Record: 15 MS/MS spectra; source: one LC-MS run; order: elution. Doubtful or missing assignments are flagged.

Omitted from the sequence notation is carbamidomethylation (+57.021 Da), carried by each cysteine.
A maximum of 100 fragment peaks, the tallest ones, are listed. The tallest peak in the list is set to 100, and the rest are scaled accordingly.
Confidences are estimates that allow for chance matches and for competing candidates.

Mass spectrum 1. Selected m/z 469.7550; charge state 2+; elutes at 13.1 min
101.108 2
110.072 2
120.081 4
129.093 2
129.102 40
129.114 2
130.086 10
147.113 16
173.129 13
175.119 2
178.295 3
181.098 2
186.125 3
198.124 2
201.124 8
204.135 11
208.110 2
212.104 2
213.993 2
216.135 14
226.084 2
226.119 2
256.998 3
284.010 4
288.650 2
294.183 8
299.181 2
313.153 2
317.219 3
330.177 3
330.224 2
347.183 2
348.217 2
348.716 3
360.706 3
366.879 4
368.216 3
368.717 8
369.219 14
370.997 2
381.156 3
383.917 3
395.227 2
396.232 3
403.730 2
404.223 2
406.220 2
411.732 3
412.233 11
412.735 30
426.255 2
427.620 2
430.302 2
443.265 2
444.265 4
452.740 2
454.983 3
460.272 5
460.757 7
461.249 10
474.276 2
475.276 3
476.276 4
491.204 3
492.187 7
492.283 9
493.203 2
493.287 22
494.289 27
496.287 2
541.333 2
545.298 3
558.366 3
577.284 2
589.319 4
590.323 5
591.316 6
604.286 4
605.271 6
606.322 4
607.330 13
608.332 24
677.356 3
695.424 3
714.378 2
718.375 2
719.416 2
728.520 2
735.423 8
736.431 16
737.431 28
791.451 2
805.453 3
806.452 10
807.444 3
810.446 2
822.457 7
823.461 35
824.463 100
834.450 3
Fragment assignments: 129.102 y1-18, 147.113 y1, 204.135 y2, 461.249 precursor-17^2, 130.086 y1-17, 460.757 precursor-18^2, 492.187 b4-17, 605.271 b5-17, 604.286 b5-18, 491.204 b4-18, 558.366 y5, 381.156 b3, 186.125 y2-18, 695.424 y6, 317.219 y3, 348.217 y6^2, 110.072 immonium H, 226.084 b2-18, 430.302 y4, 541.333 y5-17, 101.108 immonium K, 810.446 y7
Interpretation: QDHQILGK (prob. 0.90)
Elemental formula: C40H67N13O13
Intensity explained: 20%
Cleavages seen: 7 of 7
Residues the ladder does not order: none

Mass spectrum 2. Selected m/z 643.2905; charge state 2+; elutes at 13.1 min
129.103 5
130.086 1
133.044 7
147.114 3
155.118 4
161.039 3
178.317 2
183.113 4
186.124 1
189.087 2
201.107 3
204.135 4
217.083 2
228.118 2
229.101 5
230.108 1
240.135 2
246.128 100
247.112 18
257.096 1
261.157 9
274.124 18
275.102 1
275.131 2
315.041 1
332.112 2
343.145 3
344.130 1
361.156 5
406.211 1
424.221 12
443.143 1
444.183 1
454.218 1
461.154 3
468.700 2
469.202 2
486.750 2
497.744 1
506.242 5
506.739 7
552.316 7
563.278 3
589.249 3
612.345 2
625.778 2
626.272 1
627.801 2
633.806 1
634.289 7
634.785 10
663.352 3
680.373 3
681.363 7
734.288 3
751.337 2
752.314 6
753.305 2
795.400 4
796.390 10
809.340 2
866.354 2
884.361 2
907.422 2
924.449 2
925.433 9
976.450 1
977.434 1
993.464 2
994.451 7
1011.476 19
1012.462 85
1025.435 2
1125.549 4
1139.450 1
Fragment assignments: 246.128 a2, 1012.462 y9, 274.124 b2, 634.785 precursor-17^2, 925.433 y8, 133.044 immonium C(cam), 634.289 precursor-18^2, 994.451 y9-18, 506.739 y9^2, 129.103 y1-18, 361.156 b3, 147.114 y1, 343.145 b3-18, 907.422 y8-18, 189.087 int. ST, 1139.450 b10, 130.086 y1-17, 444.183 b4-18, 454.218 y8-18^2
Interpretation: SWSTVTTECSK (prob. 0.90)
Elemental formula: C53H84N14O21S
Intensity explained: 58%
Cleavages seen: 3 of 10
Residues the ladder does not order: S1-W2, T4-S10
Probable second peptide in the scan: CISEDQKYGGK (2+, m/z 642.80): 204.135 y2, 261.157 y3, 424.221 y4, 552.316 y5, 680.373 y6, 795.400 y7, 924.449 y8, 1011.476 y9

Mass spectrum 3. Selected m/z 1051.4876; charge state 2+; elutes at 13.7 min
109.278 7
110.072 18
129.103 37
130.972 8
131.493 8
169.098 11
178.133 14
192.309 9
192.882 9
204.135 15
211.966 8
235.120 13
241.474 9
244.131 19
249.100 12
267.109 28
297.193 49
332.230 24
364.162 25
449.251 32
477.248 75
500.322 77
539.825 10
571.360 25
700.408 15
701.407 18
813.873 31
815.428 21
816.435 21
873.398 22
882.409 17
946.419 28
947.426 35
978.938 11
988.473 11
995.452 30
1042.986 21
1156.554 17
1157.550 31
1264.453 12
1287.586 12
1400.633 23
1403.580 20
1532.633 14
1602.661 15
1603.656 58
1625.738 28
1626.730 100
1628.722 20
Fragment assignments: 500.322 y5, 477.248 b4, 297.193 int. PAK, 129.103 y1-18, 449.251 a4, 1625.738 y16, 946.419 b9, 364.162 int. PEH, 571.360 y6, 332.230 y3, 873.398 y17-17^2, 816.435 y8 M+1, 1042.986 precursor-17^2, 815.428 y8, 110.072 immonium H, 1156.554 y11, 1602.661 b15, 204.135 y2, 700.408 y7
Interpretation: LPEHPEGGEPEDDEAPAKGK (prob. 0.90)
Elemental formula: C89H136N24O35
Intensity explained: 48%
Cleavages seen: 8 of 19
Residues the ladder does not order: L1-H4, P5-E9, P10-D12, P16-A17, G19-K20

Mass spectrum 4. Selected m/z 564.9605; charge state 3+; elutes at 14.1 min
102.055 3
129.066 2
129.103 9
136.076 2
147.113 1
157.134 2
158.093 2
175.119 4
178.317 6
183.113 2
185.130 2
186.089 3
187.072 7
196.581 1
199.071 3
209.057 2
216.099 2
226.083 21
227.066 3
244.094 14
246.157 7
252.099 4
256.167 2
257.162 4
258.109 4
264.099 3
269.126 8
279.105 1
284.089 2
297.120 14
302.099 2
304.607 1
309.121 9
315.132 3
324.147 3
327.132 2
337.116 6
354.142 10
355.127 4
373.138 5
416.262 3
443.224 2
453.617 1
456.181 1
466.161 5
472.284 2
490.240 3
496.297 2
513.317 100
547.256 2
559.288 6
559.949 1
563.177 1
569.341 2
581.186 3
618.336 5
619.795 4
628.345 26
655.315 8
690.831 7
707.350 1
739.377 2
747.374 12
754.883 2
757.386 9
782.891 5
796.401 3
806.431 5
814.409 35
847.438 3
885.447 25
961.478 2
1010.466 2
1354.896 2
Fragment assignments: 747.374 y6, 655.315 y12^2, 690.831 y13^2, 559.288 precursor-17^3, 782.891 y15^2, 618.336 y5, 619.795 y11^2, 175.119 y1, 847.438 b9, 102.055 immonium E, 490.240 y4, 961.478 y8, 136.076 immonium Y, 158.093 y1-17, 183.113 b2-17, 569.341 b7
Interpretation: KALAAGGYDVEKNNSR (prob. 0.90)
Elemental formula: C71H117N23O25
Intensity explained: 15%
Cleavages seen: 11 of 15
Residues the ladder does not order: A2-L3, N13-S15
Probable second peptide in the scan: ENAGEDPGLAR (2+, m/z 564.77): 244.094 b2, 246.157 y2, 315.132 b3, 416.262 y4, 513.317 y5, 628.345 y6, 757.386 y7, 814.409 y8, 885.447 y9

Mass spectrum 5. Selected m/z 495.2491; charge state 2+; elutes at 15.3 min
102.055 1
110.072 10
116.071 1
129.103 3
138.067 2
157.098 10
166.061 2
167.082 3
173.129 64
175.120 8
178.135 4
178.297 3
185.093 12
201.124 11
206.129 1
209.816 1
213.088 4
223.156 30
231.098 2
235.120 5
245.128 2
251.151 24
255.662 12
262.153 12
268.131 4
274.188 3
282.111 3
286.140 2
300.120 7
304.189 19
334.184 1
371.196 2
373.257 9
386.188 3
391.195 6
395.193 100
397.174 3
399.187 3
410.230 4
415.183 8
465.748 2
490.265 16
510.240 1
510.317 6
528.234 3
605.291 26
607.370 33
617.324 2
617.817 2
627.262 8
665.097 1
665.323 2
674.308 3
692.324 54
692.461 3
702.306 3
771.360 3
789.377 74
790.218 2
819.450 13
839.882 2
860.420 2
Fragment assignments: 395.193 y7^2, 789.377 y7, 173.129 a2, 692.324 y6, 605.291 y5, 490.265 y4, 185.093 int. PS, 262.153 y2, 201.124 b2, 157.098 int. PS-28, 175.120 y1, 300.120 int. PSD, 391.195 y3, 771.360 y7-18, 528.234 int. PSDVE, 386.188 y7-18^2, 167.082 int. PS-18, 674.308 y6-18, 399.187 int. PSDV, 282.111 int. PSD-18, 245.128 y2-17, 102.055 immonium E
Interpretation: SLPSDVESR (prob. 0.99)
Elemental formula: C40H68N12O17
Intensity explained: 64%
Cleavages seen: 7 of 8
Residues the ladder does not order: S1-L2

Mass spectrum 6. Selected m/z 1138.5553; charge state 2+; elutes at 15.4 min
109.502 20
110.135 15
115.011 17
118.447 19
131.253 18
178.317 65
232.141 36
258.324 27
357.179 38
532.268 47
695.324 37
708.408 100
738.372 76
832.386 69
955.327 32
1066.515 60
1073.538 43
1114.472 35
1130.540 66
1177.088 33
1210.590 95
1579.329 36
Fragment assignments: 1210.590 y9, 738.372 y11^2, 832.386 y6, 1066.515 b9, 532.268 y4, 1073.538 y8, 357.179 b3, 695.324 y5, 232.141 y2
Interpretation: LENITDDHKHQIHYHYGR (prob. 0.90)
Elemental formula: C100H146N32O30
Intensity explained: 51%
Cleavages seen: 8 of 17
Residues the ladder does not order: L1-N3, I4-D7, H8-K9, Q11-I12, H15-Y16, G17-R18

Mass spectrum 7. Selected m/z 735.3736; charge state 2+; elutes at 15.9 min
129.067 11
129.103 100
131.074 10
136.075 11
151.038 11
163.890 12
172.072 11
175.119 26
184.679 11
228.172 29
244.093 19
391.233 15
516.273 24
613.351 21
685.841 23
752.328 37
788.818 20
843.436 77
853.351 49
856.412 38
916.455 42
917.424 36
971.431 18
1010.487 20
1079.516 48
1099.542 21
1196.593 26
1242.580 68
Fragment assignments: 1242.580 y10, 1079.516 y9, 916.455 y8, 228.172 b2, 175.119 y1, 685.841 y11^2, 391.233 b3, 136.075 immonium Y
Interpretation: VKYYSSEPNNLR (prob. 0.99)
Elemental formula: C65H100N18O21
Intensity explained: 31%
Cleavages seen: 5 of 11
Residues the ladder does not order: S5-L11

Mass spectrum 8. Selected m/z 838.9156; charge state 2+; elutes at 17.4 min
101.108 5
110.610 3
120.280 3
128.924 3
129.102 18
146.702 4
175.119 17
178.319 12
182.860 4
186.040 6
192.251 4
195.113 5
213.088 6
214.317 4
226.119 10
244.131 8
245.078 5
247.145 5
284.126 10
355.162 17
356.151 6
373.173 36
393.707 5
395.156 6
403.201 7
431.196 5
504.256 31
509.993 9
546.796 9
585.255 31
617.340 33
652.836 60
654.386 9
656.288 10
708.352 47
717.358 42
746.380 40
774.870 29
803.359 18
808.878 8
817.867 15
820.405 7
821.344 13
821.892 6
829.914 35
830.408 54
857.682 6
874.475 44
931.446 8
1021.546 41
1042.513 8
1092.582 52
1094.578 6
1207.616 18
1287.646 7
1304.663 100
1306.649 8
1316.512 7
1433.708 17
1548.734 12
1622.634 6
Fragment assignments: 1304.663 y12, 652.836 y12^2, 830.408 precursor-17^2, 1092.582 y10, 708.352 y13-18^2, 874.475 y8, 717.358 y13^2, 1021.546 y9, 746.380 y7, 373.173 b3, 829.914 precursor-18^2, 617.340 y6, 504.256 y5, 585.255 b5, 774.870 y14^2, 1207.616 y11, 803.359 b7, 175.119 y1, 355.162 b3-18, 1433.708 y13, 1548.734 y14, 226.119 b2-18, 284.126 int. PDA, 656.288 b6, 546.796 y10^2, 931.446 b8, 244.131 b2, 1287.646 y12-17, 213.088 int. PD, 431.196 int. PDAF, 101.108 a1, 245.078 int. DE
Interpretation: KDEPDAFKELGTGNR (prob. 0.99)
Elemental formula: C71H113N21O26
Intensity explained: 81%
Cleavages seen: 11 of 14
Residues the ladder does not order: G11-N14

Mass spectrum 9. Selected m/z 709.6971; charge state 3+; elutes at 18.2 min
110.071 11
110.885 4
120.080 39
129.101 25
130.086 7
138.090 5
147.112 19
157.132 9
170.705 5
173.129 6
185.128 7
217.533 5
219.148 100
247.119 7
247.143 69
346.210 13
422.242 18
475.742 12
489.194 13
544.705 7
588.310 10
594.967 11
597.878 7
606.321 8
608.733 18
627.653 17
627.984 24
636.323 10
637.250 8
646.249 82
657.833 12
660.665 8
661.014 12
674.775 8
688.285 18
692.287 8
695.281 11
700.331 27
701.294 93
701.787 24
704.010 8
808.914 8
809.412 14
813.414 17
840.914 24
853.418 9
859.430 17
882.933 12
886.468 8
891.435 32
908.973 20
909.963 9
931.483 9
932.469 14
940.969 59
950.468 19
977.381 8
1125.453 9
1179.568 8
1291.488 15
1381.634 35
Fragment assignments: 219.148 a2, 247.143 b2, 940.969 y16^2, 120.080 immonium F, 891.435 y15^2, 700.331 y5, 129.101 y1-18, 840.914 y14^2, 627.984 y16^3 M+1, 908.973 y16-64^2, 147.112 y1, 950.468 y7, 422.242 y3, 627.653 y16^3, 813.414 y6, 932.469 y7-18, 809.412 y14-64^2 M+1, 346.210 b3, 475.742 y7^2, 882.933 y15-17^2, 657.833 b12^2, 110.071 immonium H, 853.418 b15^2, 704.010 precursor-17^3, 808.914 y14-64^2, 130.086 y1-17
Interpretation: FVVTGSKDETIHIYDM(ox)KK (prob. 0.90)
Elemental formula: C95H151N23O30S
Intensity explained: 55%
Cleavages seen: 8 of 17
Residues the ladder does not order: F1-V2, G5-I11, Y14-D15, M16-K17

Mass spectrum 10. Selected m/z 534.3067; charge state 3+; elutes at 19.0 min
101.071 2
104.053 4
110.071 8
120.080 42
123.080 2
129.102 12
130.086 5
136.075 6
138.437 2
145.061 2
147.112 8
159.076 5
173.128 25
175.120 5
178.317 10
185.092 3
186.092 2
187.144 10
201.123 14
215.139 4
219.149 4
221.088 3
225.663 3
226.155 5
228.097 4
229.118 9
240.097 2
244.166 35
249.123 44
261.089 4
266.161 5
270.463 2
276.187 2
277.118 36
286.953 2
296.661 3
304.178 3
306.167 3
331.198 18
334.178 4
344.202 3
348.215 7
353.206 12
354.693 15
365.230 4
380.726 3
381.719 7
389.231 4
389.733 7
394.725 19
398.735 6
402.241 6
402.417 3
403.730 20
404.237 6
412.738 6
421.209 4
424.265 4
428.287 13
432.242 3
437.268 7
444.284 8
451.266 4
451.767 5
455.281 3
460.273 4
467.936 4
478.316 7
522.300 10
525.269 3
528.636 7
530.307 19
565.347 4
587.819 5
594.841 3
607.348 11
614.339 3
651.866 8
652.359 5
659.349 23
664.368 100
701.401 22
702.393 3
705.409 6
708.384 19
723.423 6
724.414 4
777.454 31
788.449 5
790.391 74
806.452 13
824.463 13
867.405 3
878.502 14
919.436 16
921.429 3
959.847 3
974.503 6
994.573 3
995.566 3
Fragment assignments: 664.368 y6, 244.166 y2, 777.454 y7, 403.730 b8-18^2, 331.198 y3, 878.502 y8, 428.287 int. KVIS, 806.452 b8-18, 824.463 b8, 353.206 b7-18^2, 129.102 y1-18, 607.348 y5, 444.284 y4, 147.112 y1, 110.071 immonium H, 528.636 precursor-17^3, 478.316 b4, 723.423 b7, 136.075 immonium Y, 705.409 b7-18, 412.738 b8^2, 130.086 y1-17, 226.155 y2-18, 266.161 b2, 421.209 int. GYLS, 565.347 b5, 334.178 int. LGY, 460.273 b9-18^2, 389.231 y7^2, 365.230 b3, 304.178 y5^2, 994.573 b10
Interpretation: HKVISGTTLGYLSPK (prob. 0.99)
Elemental formula: C73H121N19O21
Intensity explained: 40%
Cleavages seen: 12 of 14
Residues the ladder does not order: H1-K2, G6-T7
Probable second peptide in the scan: FEMEQNLR (2+, m/z 533.75): 175.120 y1, 277.118 b2, 530.307 y4, 659.349 y5, 790.391 y6, 919.436 y7

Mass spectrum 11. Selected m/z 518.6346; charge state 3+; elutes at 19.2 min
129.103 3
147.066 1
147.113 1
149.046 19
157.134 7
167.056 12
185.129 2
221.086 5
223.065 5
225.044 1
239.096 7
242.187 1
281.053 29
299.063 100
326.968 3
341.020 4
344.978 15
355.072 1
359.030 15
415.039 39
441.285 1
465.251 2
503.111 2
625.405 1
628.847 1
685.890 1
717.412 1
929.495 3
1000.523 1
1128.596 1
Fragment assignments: 157.134 a2, 129.103 y1-18, 929.495 y8, 185.129 b2, 465.251 y8^2, 242.187 y2-18, 717.412 y6, 625.405 b6, 147.113 y1, 1000.523 y9, 628.847 y11^2, 1128.596 y10
Interpretation: AILKQAPDNEITIK (prob. 0.90)
Elemental formula: C69H120N18O22
Intensity explained: 9%
Cleavages seen: 7 of 13
Residues the ladder does not order: A1-I2, P7-D8, N9-I13

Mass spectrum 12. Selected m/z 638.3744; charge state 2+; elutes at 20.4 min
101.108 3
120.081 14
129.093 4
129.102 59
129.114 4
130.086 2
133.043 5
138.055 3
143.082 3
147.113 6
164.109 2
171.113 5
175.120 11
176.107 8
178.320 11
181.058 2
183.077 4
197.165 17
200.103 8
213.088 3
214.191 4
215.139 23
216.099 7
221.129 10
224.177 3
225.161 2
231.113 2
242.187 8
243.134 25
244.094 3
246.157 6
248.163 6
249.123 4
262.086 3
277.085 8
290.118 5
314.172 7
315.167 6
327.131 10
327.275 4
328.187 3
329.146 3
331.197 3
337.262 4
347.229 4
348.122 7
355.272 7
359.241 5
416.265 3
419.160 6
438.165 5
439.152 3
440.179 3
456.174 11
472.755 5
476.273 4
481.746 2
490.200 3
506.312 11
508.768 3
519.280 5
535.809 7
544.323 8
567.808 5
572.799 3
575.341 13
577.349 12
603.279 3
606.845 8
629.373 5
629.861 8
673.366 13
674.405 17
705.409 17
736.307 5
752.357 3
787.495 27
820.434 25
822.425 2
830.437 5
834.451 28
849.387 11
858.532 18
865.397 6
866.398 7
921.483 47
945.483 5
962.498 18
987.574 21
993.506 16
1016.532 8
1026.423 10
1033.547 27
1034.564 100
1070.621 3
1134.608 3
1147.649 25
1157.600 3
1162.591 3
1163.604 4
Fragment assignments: 1034.564 y9, 921.483 y8, 1147.649 y10, 820.434 y7, 120.081 immonium F, 673.366 y6, 175.120 y1, 544.323 y5, 629.861 precursor-17^2, 242.187 b2, 355.272 b3, 246.157 y2, 629.373 precursor-18^2, 337.262 b3-18, 327.275 a3, 129.114 immonium R, 214.191 a2, 224.177 b2-18, 329.146 int. EQA, 101.108 a1, 416.265 y4, 225.161 b2-17
Interpretation: KILTFEQAVAR (prob. 0.99)
Elemental formula: C58H98N16O16
Intensity explained: 32%
Cleavages seen: 9 of 10
Residues the ladder does not order: A8-V9
Probable second peptide in the scan: AAM(ox)EALVVEVTK (2+, m/z 638.84): 143.082 b2, 147.113 y1, 248.163 y2, 290.118 b3, 347.229 y3, 419.160 b4, 476.273 y4, 490.200 b5, 575.341 y5, 603.279 b6, 787.495 y7, 858.532 y8, 987.574 y9, 1134.608 y10

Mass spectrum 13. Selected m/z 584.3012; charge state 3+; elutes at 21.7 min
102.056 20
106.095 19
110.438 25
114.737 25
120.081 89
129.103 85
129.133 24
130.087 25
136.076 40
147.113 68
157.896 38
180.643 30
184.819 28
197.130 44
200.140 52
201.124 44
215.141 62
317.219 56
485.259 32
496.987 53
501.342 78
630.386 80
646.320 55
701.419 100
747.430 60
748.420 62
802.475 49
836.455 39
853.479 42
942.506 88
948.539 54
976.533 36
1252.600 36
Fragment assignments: 701.419 y7, 129.103 y1-18, 630.386 y6, 501.342 y5, 147.113 y1, 215.141 a2, 317.219 y3, 802.475 y8, 976.533 y10, 130.087 y1-17, 102.056 a1
Interpretation: ELLM(ox)NGTSSTAEAIGLK (prob. 0.90)
Elemental formula: C73H127N19O28S
Intensity explained: 40%
Cleavages seen: 7 of 16
Residues the ladder does not order: E1-T7, A13-I14, G15-L16

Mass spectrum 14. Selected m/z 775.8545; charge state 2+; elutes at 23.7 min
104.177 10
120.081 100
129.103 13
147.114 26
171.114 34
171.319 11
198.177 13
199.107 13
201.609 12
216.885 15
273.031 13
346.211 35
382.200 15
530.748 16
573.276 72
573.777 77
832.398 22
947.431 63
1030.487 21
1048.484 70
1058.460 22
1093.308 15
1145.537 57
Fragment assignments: 120.081 immonium F, 573.777 y11^2 M+1, 573.276 y11^2, 1048.484 y10, 947.431 y9, 1145.537 y11, 346.211 y4, 171.114 int. IG, 147.114 y1, 832.398 y8, 1030.487 y10-18, 199.107 int. PT, 129.103 y1-18
Interpretation: (pyro)-QFFPTDEDEIGAAK (prob. 0.90)
Elemental formula: C70H99N15O25
Intensity explained: 81%
Cleavages seen: 6 of 13
Residues the ladder does not order: Q1-F3, E7-I10, G11-A13

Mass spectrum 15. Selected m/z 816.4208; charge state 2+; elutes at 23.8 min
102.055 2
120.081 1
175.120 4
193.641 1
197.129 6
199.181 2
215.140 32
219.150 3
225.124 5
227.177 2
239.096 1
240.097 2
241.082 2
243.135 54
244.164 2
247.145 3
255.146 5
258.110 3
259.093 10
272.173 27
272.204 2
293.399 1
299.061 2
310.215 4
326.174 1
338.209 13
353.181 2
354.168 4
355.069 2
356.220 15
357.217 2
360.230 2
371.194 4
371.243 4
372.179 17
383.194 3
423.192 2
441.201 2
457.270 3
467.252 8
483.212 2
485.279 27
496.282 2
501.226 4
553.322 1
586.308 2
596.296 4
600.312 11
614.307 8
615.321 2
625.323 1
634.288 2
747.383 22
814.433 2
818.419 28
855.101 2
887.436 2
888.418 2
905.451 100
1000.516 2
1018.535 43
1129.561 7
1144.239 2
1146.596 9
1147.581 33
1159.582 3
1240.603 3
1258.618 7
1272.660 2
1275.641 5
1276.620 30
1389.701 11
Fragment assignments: nothing assigned
Interpretation: unidentified
Some peaks fit a peptide that may have been co-isolated: ELLEQISAFDNVPR (2+, m/z 815.92): 175.120 y1, 243.135 b2, 272.173 y2, 356.220 b3, 371.243 y3, 485.279 y4, 600.312 y5, 747.383 y6, 818.419 y7, 905.451 y8, 1018.535 y9, 1146.596 y10, 1275.641 y11

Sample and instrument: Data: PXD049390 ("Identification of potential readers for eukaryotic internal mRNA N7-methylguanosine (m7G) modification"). Sample species: Homo sapiens. Sample conditions: strain: HepG2; material: cell lysate; extract: biotinylated RNA probe streptavidin pull-down; fraction: gel band 05. enzyme=trypsin. For these measurements the instrument was Orbitrap Fusion Lumos.